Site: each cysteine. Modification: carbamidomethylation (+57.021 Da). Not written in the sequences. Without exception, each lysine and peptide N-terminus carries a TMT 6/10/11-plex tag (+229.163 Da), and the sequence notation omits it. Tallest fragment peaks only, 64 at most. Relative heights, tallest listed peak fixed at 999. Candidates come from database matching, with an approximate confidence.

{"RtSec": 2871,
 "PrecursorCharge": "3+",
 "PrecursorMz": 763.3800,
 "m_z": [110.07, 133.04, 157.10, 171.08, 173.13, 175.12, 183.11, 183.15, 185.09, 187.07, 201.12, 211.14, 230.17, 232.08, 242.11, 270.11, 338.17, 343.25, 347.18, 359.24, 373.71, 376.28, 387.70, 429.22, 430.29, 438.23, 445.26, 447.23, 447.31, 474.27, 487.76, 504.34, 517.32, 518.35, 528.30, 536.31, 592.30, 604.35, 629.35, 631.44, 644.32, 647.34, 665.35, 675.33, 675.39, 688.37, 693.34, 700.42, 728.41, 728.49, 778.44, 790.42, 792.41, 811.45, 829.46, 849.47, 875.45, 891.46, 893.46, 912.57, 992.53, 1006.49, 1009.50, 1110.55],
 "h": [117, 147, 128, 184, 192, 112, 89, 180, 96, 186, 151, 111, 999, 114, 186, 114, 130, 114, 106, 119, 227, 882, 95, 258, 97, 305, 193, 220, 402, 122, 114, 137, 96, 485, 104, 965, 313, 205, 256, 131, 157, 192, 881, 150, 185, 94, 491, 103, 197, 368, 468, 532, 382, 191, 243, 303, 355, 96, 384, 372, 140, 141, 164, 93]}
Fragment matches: y1 (376.28), y2 (536.31), y3 (665.35), y4 (778.44), y5 (849.47), y6 (1009.50), y7 (1110.55), b3 (445.26), b4 (592.30), b5 (693.34), b6 (792.41), b7 (893.46), b8 (992.53), y3-H2O (647.34), b4-CH4SO (528.30), b5-CH4SO (629.35), b5-H2O (675.33), b6-CH4SO (728.41), b7-CH4SO (829.46), b7-H2O (875.45), int. VG (157.10), int. TV-CO (173.13), int. TV-H2O (183.11), int. GE (187.07), int. TV (201.12), int. CA (232.08), Imm-C(cam) (133.04), whole tag (230.17)
ID: AGSM(+15.99)TVTVGETCALECK
Confidence: strong, 90%
Mods: oxidation on M4
Elemental formula: C88[13C]8H164N22[15N]2O33S3
Calculated monoisotopic mass: 2287.1264 Da
Error: -3.6 ppm
Protein match: Titin (Ttn, A2ASS6)
Protein positions: 6598-6614
Order taken from the database: A1-S3, G9-E10

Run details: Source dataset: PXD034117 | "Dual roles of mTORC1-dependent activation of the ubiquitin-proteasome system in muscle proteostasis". In terms of species, the sample is from Mus musculus. Digested with trypsin. The measurements were made on Q Exactive HF.